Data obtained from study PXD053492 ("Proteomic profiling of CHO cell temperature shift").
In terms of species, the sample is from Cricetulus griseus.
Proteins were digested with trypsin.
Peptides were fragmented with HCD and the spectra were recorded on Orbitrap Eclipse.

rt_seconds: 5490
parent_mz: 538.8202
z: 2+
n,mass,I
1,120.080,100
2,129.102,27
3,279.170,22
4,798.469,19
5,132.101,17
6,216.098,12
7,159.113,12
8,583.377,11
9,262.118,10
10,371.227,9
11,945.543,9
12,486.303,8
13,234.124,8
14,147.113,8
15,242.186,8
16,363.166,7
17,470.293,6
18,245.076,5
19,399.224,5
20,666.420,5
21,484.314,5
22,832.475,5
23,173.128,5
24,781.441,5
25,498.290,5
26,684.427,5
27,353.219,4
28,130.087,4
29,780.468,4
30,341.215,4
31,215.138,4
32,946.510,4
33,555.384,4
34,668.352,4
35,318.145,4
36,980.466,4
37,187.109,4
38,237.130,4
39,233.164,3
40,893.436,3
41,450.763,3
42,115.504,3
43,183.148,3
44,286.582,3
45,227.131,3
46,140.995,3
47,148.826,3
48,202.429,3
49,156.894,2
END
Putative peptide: LKEIVTNFL, 0.99
PTMs: none; Molecular formula: C51H85N11O14; Precursor error: -1.8 ppm; Share of listed intensity explained: 66%; Bond coverage: 7 of 8; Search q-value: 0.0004; Termini: one end was not made by the enzyme; Order taken from the database: L1-K2
Peak identities: 120.080 [F immonium], 132.101 [y1], 216.098 [int(TN)], 234.124 [int(NF-CO)], 242.186 [b2], 262.118 [int(NF)], 279.170 [y2], 353.219 [b3-H2O], 363.166 [int(TNF)], 371.227 [b3], 470.293 [int(KEIV)], 484.314 [b4], 555.384 [a5], 583.377 [b5], 666.420 [b6-H2O], 684.427 [b6], 780.468 [b7-H2O], 781.441 [b7-NH3], 798.469 [b7], 945.543 [b8], 946.510 [y8-NH3]